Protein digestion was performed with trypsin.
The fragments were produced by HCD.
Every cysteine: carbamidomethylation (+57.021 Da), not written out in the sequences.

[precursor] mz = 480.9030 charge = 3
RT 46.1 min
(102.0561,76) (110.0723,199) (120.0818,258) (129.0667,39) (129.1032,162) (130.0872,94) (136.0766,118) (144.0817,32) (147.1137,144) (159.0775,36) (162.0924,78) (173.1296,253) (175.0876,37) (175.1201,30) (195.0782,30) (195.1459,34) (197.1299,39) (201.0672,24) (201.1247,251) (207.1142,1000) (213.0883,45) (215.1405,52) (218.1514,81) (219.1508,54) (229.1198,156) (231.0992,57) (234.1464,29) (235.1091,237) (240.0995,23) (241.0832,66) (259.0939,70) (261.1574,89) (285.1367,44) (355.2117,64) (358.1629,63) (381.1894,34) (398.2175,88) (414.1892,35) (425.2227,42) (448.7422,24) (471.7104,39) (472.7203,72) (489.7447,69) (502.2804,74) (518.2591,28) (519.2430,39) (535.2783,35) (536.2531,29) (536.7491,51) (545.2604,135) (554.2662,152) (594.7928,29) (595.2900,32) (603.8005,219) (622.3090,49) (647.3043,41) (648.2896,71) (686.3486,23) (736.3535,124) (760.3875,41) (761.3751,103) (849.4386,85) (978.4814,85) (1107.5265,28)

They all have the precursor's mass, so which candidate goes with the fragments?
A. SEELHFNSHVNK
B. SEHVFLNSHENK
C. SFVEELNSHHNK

The answer is SFVEELNSHHNK, option C.

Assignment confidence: 0.99
Fragment ions: 147.1137 (y1), 261.1574 (y2), 398.2175 (y3), 535.2783 (y4), 622.3090 (y5), 736.3535 (y6), 849.4386 (y7), 425.2227 (y7++), 978.4814 (y8), 489.7447 (y8++), 1107.5265 (y9), 554.2662 (y9++), 603.8005 (y10++), 235.1091 (b2), 129.1032 (y1-H2O), 130.0872 (y1-NH3), 381.1894 (y3-NH3), 545.2604 (y9-H2O++), 594.7928 (y10-H2O++), 595.2900 (y10-NH3++), 207.1142 (a2), 201.1247 (VE-CO internal), 229.1198 (VE internal), 231.0992 (EE-CO internal), 241.0832 (EE-H2O internal), 259.0939 (EE internal), 358.1629 (VEE internal), 102.0561 (immonium E), 110.0723 (immonium H), 120.0818 (immonium F)